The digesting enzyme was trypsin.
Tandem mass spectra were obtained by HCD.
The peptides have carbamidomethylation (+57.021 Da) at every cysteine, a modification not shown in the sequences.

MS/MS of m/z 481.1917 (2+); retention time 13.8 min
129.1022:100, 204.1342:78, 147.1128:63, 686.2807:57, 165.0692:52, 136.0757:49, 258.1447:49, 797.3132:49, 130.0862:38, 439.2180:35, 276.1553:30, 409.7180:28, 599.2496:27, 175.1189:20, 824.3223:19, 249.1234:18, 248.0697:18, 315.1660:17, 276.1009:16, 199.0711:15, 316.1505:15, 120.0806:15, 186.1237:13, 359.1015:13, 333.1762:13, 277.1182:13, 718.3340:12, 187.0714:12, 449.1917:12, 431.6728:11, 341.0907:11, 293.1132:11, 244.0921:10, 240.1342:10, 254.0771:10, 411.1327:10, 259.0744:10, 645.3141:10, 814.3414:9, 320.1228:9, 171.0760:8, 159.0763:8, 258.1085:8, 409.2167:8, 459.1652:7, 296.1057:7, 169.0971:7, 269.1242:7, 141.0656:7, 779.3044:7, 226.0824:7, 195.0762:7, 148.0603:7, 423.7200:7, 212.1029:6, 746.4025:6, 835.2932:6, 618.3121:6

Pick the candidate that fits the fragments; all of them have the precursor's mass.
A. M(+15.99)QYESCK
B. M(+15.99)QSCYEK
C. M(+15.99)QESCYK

It's B: M(+15.99)QSCYEK.

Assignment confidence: confident
Interpreted peaks:
- y1-H2O, 129.1022
- y1, 147.1128
- y5, 686.2807
- imm Y, 136.0757
- y2-H2O, 258.1447
- y6-NH3, 797.3132
- y1-NH3, 130.0862
- y3, 439.2180
- y2, 276.1553
- y4, 599.2496
- b2, 276.1009
- precursor-CH4SO^2, 449.1917
- internal-SCY, 411.1327
- b2-NH3, 259.0744
- y6, 814.3414
- b4-CH4SO, 459.1652
- b2-CH4SO, 212.1029